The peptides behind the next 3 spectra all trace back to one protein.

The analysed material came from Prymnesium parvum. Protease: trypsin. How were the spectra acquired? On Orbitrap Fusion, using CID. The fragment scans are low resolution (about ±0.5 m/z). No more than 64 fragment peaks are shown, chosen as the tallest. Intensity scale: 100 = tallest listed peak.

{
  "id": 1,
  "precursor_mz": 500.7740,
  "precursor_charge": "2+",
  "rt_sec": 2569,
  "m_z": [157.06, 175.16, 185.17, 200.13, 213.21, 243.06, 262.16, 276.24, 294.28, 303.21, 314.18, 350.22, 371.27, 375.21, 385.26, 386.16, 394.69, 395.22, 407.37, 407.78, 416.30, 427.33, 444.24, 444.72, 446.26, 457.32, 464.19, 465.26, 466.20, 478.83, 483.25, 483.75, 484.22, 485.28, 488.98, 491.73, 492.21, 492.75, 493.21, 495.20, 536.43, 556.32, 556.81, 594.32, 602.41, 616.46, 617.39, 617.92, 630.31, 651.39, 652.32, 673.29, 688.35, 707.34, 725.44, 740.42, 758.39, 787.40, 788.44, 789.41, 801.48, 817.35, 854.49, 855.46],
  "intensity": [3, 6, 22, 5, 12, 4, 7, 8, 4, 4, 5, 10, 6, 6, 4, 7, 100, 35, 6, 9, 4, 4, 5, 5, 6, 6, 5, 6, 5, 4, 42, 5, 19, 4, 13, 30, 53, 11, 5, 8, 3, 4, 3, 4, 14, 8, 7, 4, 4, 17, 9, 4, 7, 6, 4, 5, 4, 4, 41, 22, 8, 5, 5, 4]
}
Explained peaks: 294.28 is y2 | 407.37 is y3 | 536.43 is y4 | 651.39 is y5 | 788.44 is y6 | 394.69 is y6^2+ | 213.21 is b2 | 350.22 is b3 | 465.26 is b4 | 594.32 is b5 | 707.34 is b6 | 854.49 is b7 | 276.24 is y2-18 | 185.17 is a2 | 492.21 is precursor-18^2+ | 652.32 is y5 isotope | 789.41 is y6 isotope
Possible identities:
1. LVHDEIFK: firm, 99%

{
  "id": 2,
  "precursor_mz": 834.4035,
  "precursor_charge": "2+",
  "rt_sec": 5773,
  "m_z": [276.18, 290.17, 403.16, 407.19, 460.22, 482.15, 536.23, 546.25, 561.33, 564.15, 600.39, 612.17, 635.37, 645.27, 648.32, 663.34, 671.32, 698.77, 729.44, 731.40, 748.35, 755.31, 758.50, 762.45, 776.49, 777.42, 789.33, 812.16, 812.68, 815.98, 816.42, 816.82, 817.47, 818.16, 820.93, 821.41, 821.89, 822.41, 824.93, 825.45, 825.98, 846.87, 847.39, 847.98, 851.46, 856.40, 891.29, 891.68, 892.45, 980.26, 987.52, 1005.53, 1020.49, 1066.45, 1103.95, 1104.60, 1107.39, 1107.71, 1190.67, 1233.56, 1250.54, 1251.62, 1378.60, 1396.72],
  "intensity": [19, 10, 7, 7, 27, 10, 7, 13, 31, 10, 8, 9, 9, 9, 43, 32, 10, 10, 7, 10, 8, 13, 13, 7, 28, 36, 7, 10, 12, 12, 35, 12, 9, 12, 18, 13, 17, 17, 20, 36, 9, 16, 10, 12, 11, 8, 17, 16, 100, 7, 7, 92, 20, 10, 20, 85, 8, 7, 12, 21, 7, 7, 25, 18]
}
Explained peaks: 290.17 is y2 | 403.16 is y3 | 460.22 is y4 | 561.33 is y5 | 648.32 is y6 | 777.42 is y7 | 892.45 is y8 | 1005.53 is y9 | 1104.60 is y10 | 1233.56 is y11 | 1396.72 is y12 | 698.77 is y12^2+ | 755.31 is y13^2+ | 663.34 is b6 | 776.49 is b7 | 1020.49 is b9 | 1107.71 is b10 | 987.52 is y9-18 | 546.25 is b5-18 | 645.27 is b6-18 | 758.50 is b7-18 | 1190.67 is b11-18 | 407.19 is a4 | 536.23 is a5 | 635.37 is a6 | 1378.60 is b13 or y12-18 | 825.45 is precursor-18^2+
Possible identities:
1. TGIYEVLDESTGIDR: firm, 99%

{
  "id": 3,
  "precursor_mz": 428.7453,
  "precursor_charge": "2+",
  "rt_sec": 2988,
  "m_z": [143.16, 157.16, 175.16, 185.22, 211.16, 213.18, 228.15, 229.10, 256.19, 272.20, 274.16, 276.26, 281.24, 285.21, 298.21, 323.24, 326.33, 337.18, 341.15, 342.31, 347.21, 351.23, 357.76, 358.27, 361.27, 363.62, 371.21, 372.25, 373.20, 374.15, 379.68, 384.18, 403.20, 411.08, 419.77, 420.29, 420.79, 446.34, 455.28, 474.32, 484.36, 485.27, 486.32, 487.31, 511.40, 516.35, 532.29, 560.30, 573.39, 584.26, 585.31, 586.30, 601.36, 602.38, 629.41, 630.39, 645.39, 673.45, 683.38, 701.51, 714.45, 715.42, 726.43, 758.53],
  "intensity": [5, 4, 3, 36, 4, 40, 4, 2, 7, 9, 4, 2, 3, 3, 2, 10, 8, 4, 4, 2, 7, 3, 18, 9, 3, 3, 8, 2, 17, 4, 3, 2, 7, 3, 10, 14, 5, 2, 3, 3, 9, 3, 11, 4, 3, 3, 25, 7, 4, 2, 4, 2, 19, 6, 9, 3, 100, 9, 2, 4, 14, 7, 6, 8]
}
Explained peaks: 175.16 is y1 | 272.20 is y2 | 373.20 is y3 | 486.32 is y4 | 601.36 is y5 | 714.45 is y6 | 357.76 is y6^2+ | 143.16 is b2 | 256.19 is b3 | 371.21 is b4 | 484.36 is b5 | 585.31 is b6 | 157.16 is y1-18 | 228.15 is a3 | 419.77 is precursor-18^2+ | 372.25 is b4 isotope | 374.15 is y3 isotope | 485.27 is b5 isotope | 487.31 is y4 isotope | 586.30 is b6 isotope | 602.38 is y5 isotope | 715.42 is y6 isotope
Possible identities:
1. AALDLTPR: firm, 99%

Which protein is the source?
Myosin motor domain-containing protein (AB1Y20_003399, A0AB34JD81).

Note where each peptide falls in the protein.
AALDLTPR (90-97), LVHDEIFK (516-523), TGIYEVLDESTGIDR (671-685).

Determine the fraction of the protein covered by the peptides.
31/1236 residues (3%).